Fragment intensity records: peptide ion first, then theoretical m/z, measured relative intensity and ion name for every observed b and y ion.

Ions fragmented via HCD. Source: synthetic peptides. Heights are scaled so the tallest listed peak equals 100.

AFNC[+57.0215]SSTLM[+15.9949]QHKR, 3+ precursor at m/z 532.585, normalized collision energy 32
175.1190   42% <y1>
219.1128   30% <b2>
303.2139   8% <y2>
465.2529   11% <y7(2+)>
508.7689   25% <y8(2+)>
552.2849   62% <y9(2+)>
568.3314   10% <y4>
632.3003   48% <y10(2+)>
689.3217   100% <y11(2+)>
715.3668   12% <y5>
762.8560   12% <y12(2+)>
828.4509   7% <y6>
929.4985   7% <y7>
1016.5306   11% <y8>
1103.5626   14% <y9>

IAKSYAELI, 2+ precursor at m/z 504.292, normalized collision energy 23
132.1019   42% <y1>
185.1284   9% <b2>
245.1860   31% <y2>
313.2234   2% <b3>
317.6816   1% <b6(2+)>
374.2286   2% <y3>
382.2029   16% <b7(2+)>
400.2554   1% <b4>
438.7449   29% <b8(2+)>
445.2657   1% <y4>
563.3188   3% <b5>
634.3559   7% <b6>
695.3610   1% <y6>
763.3985   100% <b7>
823.4560   17% <y7>
876.4825   63% <b8>
894.4931   13% <y8>

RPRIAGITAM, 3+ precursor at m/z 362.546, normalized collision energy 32
150.0583   100% <y1>
221.0954   13% <y2>
297.6954   11% <b5(2+)>
326.2061   48% <b6(2+)>
382.7481   24% <b7(2+)>
433.2720   49% <b8(2+)>
468.7905   13% <b9(2+)>
651.4049   13% <b6>

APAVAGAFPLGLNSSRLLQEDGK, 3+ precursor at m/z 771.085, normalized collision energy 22
147.1128   3% <y1>
169.0972   14% <b2>
204.1343   5% <y2>
240.1343   23% <b3>
319.1612   3% <y3>
339.2027   38% <b4>
410.2398   33% <b5>
467.2613   5% <b6>
538.2984   11% <b7>
685.3668   10% <b8>
689.3464   7% <y6>
813.9441   26% <y15(2+)>
887.4783   29% <y16(2+)>
922.9969   8% <y17(2+)>
951.5076   76% <y18(2+)>
987.0262   100% <y19(2+)>
1036.5604   15% <y20(2+)>
1054.5604   6% <b21(2+)>
1072.0790   19% <y21(2+)>

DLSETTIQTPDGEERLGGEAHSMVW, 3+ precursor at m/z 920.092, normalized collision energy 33
205.0972   65% <y1>
229.1183   100% <b2>
304.1656   36% <y2>
316.1503   66% <b3>
445.1929   15% <b4>
546.2406   20% <b5>
647.2883   21% <b6>
659.2970   72% <y5>
730.3341   15% <y6>
779.3594   40% <y14(2+)>
885.3992   94% <y16(2+)>
935.9230   39% <y17(2+)>
1056.4944   30% <y19(2+)>
1107.0182   20% <y20(2+)>

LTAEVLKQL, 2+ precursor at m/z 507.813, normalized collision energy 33
132.1019   28% <y1>
215.1390   99% <b2>
251.1734   1% <y4(2+)>
260.1605   48% <y2>
286.1761   5% <b3>
300.7076   2% <y5(2+)>
388.2554   100% <y3>
400.7475   2% <y7(2+)>
415.2187   25% <b4>
442.2660   4% <b8(2+)>
501.3395   46% <y4>
514.2871   26% <b5>
600.4079   28% <y5>
627.3712   4% <b6>
729.4505   20% <y6>
755.4662   3% <b7>
800.4876   43% <y7>
883.5247   10% <b8>
901.5353   19% <y8>

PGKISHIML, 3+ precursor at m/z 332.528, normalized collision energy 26
132.1019   43% <y1>
155.0815   5% <b2>
263.1424   6% <y2>
283.1765   3% <b3>
310.6794   60% <b6(2+)>
367.2214   100% <b7(2+)>
396.2605   3% <b4>
432.7416   8% <b8(2+)>
483.2926   1% <b5>
600.3174   1% <y5>
620.3515   39% <b6>
733.4355   5% <b7>

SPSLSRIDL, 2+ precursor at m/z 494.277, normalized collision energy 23
132.1019   7% <y1>
185.0921   49% <b2>
247.1288   12% <y2>
272.1241   13% <b3>
314.6743   2% <b6(2+)>
358.7187   1% <y6(2+)>
360.2129   2% <y3>
371.2163   3% <b7(2+)>
385.2082   11% <b4>
402.2347   13% <y7(2+)>
428.7298   32% <b8(2+)>
450.7611   96% <y8(2+)>
472.2402   5% <b5>
516.3140   9% <y4>
603.3461   68% <y5>
628.3413   6% <b6>
716.4301   29% <y6>
741.4254   14% <b7>
803.4622   100% <y7>
856.4523   9% <b8>
900.5149   4% <y8>

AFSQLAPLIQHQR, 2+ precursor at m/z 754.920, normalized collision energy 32
175.1190   4% <y1>
219.1128   13% <b2>
303.1775   4% <y2>
306.1448   4% <b3>
434.2034   5% <b4>
440.2365   6% <y3>
446.2616   8% <y7(2+)>
481.7802   3% <y8(2+)>
538.3222   2% <y9(2+)>
547.2875   6% <b5>
568.2950   10% <y4>
618.3246   3% <b6>
645.8675   2% <y11(2+)>
681.3791   7% <y5>
794.4631   3% <y6>
891.5159   100% <y7>
962.5530   48% <y8>
1075.6371   19% <y9>
1203.6957   3% <y10>
1290.7277   5% <y11>

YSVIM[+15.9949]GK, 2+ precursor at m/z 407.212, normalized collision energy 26
147.1128   2% <y1>
204.1343   11% <y2>
232.6305   1% <y4(2+)>
251.1026   32% <b2>
282.1647   2% <y5(2+)>
325.6807   1% <y6(2+)>
350.1711   2% <b3>
351.1697   33% <y3>
463.2551   1% <b4>
464.2537   73% <y4>
563.3221   58% <y5>
650.3542   100% <y6>

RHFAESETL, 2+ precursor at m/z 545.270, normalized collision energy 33
132.1019   27% <y1>
233.1496   46% <y2>
256.6400   8% <b4(2+)>
294.1673   11% <b2>
321.1613   22% <b5(2+)>
364.6774   28% <b6(2+)>
429.1987   22% <b7(2+)>
441.2357   16% <b3>
479.7225   12% <b8(2+)>
512.2728   23% <b4>
641.3154   52% <b5>
728.3475   29% <b6>
857.3900   100% <b7>
958.4377   27% <b8>

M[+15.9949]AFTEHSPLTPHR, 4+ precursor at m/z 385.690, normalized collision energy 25
175.1190   16% <y1>
205.1190   39% <y3(2+)>
219.0798   3% <b2>
240.8099   2% <y6(3+)>
255.6428   1% <y4(2+)>
312.1779   23% <y2>
315.5069   2% <y8(3+)>
360.7112   15% <y6(2+)>
392.2036   12% <y10(3+)>
404.2272   12% <y7(2+)>
409.2306   100% <y3>
410.6683   6% <b7(2+)>
441.2264   6% <y11(3+)>
472.7567   6% <y8(2+)>
510.2783   21% <y4>
587.8018   6% <y10(2+)>
623.3624   7% <y5>
661.3360   2% <y11(2+)>
720.4152   7% <y6>

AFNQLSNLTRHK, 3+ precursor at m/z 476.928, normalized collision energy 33
147.1128   26% <y1>
219.1128   46% <b2>
271.1639   1% <y4(2+)>
284.1717   16% <y2>
327.7059   2% <y5(2+)>
333.1557   6% <b3>
384.7274   7% <y6(2+)>
428.2434   37% <y7(2+)>
440.2728   10% <y3>
461.2143   3% <b4>
484.7854   39% <y8(2+)>
541.3205   30% <y4>
548.8147   24% <y9(2+)>
573.3067   1% <b10(2+)>
574.2984   3% <b5>
605.8362   100% <y10(2+)>
654.4045   12% <y5>
679.3704   15% <y11(2+)>
768.4475   15% <y6>
855.4796   48% <y7>
888.4574   1% <b8>
968.5636   26% <y8>
1096.6222   1% <y9>